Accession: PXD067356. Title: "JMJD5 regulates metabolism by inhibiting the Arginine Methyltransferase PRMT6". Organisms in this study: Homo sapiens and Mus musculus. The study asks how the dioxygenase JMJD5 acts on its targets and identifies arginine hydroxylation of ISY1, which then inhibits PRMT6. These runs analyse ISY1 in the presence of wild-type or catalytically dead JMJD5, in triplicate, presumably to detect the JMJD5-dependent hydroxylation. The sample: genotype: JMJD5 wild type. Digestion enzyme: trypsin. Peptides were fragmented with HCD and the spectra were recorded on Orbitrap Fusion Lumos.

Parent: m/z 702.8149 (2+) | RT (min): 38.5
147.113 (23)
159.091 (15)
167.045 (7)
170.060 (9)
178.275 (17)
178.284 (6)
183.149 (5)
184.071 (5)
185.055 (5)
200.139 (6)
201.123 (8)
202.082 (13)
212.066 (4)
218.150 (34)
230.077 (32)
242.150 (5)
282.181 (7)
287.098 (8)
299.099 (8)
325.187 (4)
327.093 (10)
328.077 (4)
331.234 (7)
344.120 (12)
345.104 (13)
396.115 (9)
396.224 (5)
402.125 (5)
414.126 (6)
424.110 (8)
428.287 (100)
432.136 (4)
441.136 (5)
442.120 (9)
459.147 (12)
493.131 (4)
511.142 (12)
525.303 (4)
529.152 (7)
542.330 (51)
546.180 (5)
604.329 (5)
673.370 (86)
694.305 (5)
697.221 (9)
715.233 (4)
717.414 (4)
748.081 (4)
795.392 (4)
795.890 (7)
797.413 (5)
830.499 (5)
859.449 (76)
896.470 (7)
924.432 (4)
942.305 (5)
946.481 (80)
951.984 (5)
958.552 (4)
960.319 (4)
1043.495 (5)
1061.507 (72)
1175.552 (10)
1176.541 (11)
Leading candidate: GGN(deam)NDSWMNPLAK - strong, 85%; else other - very weak, 15%
Modifications: deamidation on N3
Calculated mass: 1403.6140 Da
Bond coverage: 10 of 12
Observed mass: 1403.615 Da
Order taken from the database: G1-N3
Annotated peaks: 147.113 y1, 159.091 immonium W, 200.139 y2-H2O, 201.123 y2-NH3, 202.082 a3, 212.066 b3-H2O, 218.150 y2, 230.077 b3, 282.181 internal-PLA, 287.098 internal-GN(deam)N, 325.187 internal-NPL, 327.093 b4-NH3, 331.234 y3, 344.120 b4, 345.104 internal-N(deam)ND, 396.224 internal-NPLA, 402.125 internal-GN(deam)ND, 428.287 y4, 432.136 internal-N(deam)NDS, 441.136 b5-H2O, 442.120 b5-NH3, 459.147 b5, 525.303 y5-NH3, 529.152 b6-NH3, 542.330 y5, 546.180 b6, 673.370 y6, 694.305 precursor-NH3++, 715.233 b7-NH3, 859.449 y7, 946.481 y8, 960.319 b9-NH3, 1043.495 y9-H2O, 1061.507 y9, 1175.552 y10